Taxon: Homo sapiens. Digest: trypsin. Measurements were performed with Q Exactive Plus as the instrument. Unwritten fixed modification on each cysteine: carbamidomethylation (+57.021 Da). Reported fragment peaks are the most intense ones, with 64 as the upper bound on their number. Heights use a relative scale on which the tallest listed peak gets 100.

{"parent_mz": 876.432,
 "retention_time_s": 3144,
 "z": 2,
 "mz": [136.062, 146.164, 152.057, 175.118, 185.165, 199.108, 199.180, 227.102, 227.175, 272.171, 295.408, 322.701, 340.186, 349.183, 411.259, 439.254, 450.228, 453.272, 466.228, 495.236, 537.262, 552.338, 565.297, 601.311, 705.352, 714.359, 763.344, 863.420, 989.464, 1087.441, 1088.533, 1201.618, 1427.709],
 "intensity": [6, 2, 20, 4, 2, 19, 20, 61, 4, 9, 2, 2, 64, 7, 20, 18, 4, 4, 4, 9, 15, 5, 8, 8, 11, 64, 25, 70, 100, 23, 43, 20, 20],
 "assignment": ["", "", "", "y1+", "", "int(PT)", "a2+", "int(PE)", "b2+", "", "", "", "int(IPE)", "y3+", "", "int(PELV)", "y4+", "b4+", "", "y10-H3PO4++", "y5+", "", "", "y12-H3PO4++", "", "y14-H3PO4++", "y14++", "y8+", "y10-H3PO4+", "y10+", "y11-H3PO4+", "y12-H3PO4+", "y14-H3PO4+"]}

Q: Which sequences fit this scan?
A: IIPELVGS(+79.97)PTQSTSSR
Reliability: 99%

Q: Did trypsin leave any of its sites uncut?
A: Zero missed sites.

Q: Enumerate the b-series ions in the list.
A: b2 and b4.